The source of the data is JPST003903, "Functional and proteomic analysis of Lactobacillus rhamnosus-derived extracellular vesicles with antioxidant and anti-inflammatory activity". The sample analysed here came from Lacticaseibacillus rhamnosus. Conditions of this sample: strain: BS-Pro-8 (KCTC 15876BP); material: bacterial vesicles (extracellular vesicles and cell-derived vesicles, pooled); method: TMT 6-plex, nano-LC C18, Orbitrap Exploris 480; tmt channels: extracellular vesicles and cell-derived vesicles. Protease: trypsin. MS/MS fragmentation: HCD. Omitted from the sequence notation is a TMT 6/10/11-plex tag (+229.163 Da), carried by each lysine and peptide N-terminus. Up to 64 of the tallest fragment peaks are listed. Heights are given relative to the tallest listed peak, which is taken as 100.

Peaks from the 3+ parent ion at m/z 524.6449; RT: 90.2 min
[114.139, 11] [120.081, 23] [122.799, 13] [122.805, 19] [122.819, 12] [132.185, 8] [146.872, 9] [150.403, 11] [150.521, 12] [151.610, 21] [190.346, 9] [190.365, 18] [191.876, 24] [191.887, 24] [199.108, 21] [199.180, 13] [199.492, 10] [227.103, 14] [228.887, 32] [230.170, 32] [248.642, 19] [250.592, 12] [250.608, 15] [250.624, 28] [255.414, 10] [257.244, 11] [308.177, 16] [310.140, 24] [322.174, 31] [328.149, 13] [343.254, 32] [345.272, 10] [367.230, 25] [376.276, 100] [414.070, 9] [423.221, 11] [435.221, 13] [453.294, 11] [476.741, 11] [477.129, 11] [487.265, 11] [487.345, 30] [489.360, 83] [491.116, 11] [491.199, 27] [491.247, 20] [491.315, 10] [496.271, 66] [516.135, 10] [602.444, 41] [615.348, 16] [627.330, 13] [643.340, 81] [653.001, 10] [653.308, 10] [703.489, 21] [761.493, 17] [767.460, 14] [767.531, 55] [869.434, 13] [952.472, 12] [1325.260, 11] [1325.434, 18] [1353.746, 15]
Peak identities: {"y1": 376.276, "y2": 489.360, "y3": 602.444, "y4": 703.489, "b1": 367.230, "b2": 496.271, "b2++": 248.642, "b3": 643.340, "b3++": 322.174, "b5": 869.434, "b5++": 435.221, "b6-H2O": 952.472, "b6-H2O++": 476.741, "a3": 615.348, "int PE-CO": 199.108, "int PE": 227.103, "int PET-H2O": 310.140, "int PET": 328.149, "Imm-F": 120.081, "whole tag": 230.170}
Peptide matches:
#1 HEFPETLIK (0.99)
Chemical formula: C68[13C]8H120N14[15N]2O19; Calculated mass: 1570.9125 Da; Error: +0.3 ppm; Explained intensity: 48%; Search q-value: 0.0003; Residues whose order the peaks leave open: P4-E5